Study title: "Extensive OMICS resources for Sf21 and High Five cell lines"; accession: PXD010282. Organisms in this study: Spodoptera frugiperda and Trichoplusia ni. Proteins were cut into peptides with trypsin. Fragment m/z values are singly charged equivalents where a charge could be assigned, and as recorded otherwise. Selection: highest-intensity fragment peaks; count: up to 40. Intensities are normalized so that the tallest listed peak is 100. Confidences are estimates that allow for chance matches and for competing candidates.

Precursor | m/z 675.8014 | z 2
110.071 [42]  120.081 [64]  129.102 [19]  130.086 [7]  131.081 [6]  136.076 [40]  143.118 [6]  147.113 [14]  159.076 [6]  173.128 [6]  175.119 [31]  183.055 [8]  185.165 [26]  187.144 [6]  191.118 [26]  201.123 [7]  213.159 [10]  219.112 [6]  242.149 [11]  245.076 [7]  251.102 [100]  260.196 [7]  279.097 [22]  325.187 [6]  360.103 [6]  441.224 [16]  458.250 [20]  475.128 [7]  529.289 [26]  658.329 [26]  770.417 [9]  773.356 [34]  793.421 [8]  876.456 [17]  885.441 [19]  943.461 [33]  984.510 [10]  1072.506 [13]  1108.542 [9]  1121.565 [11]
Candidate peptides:
#1 DYEGIDEAPWR: confident, 99%
Monoisotopic mass: 1349.5888 Da | Precursor mass error: -0.4 ppm | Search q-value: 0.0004 | Precursor neutral mass: 1349.588 Da
Labelled peaks:
- 251.102: a2
- 136.076: immonium Y
- 773.356: y6
- 943.461: y8
- 175.119: y1
- 658.329: y5
- 529.289: y4
- 279.097: b2
- 458.250: y3
- 441.224: y3-NH3
- 1072.506: y9
- 245.076: internal DE